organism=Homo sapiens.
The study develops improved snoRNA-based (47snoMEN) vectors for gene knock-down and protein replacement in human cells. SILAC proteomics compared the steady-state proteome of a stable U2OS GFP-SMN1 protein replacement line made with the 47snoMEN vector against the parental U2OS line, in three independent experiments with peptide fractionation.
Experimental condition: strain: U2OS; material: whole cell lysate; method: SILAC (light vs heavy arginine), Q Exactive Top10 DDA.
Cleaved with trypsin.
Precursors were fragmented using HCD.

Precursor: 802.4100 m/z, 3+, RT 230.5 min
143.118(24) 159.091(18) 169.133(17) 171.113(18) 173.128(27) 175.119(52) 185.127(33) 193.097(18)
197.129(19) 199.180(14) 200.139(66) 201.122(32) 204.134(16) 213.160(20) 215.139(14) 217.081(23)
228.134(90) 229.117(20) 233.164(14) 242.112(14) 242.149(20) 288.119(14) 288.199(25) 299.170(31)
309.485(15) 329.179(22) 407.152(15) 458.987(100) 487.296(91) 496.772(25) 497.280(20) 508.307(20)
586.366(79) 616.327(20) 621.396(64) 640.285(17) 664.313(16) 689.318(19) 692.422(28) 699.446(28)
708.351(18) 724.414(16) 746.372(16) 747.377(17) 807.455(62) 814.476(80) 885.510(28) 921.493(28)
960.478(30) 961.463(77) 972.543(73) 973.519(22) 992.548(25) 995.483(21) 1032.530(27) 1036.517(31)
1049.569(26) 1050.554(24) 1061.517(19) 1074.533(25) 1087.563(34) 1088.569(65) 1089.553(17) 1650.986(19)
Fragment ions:
m/z 175.119: y1 +R
m/z 288.199: y2 +L
m/z 487.296: y4 +AQ
m/z 586.366: y5 +V
m/z 699.446: y6 +L
m/z 814.476: y7 +D
m/z 885.510: y8 +A
m/z 972.543: y9 +S
m/z 1087.563: y10 +D
m/z 299.170: int(VAQ)
m/z 407.152: int(AGYD)
ID: [Acetyl]-M[Oxidation]LPTIIADNAGYDSADLVAQLR
Probability: 90%
Molecular formula: C104H169N27O36S | Calculated monoisotopic mass: 2404.1944 Da | Precursor error: +5.7 ppm | Protein's organism: Homo sapiens | Residues the ladder does not order: M1-Y12, A19-Q20